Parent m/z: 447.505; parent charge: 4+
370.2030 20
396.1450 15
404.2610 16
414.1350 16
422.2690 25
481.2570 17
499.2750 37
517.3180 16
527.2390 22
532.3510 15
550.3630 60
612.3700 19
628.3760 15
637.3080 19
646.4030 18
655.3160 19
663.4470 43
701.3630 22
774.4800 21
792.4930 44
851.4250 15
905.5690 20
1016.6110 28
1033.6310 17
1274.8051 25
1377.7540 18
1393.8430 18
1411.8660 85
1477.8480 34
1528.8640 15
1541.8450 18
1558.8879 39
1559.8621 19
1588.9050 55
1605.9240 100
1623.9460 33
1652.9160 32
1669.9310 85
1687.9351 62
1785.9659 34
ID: VEM(+15.99)HLKQIEIKKFK
How sure: 99%
Elemental formula: C82H139N21O21S
Backbone bonds with an ion: 10 of 13
Protein match: Gap junction alpha-1 protein (Gja1, P08050)
Marked peaks:
404.2610: y_3-H2O
414.1350: internal-EM(+15.99)H
422.2690: y_3
499.2750: internal-KQIE
517.3180: y_8++
532.3510: y_4-H2O
550.3630: y_4
663.4470: y_5
774.4800: y_6-H2O
792.4930: y_6
905.5690: y_7
1016.6110: y_8-NH3
1033.6310: y_8
1274.8051: y_10
1393.8430: y_11-H2O
1411.8660: y_11
1541.8450: y_12-NH3
1558.8879: y_12
1623.9460: y_13-CH4SO
1669.9310: y_13-H2O
1687.9351: y_13

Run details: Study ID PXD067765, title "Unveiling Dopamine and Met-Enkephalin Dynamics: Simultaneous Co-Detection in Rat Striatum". The analysed material came from Rattus norvegicus. Sample conditions: material: striatal slice releasate; extract: C18 microbead capture. No protease was used to prepare these peptides. MS used: timsTOF Pro 2.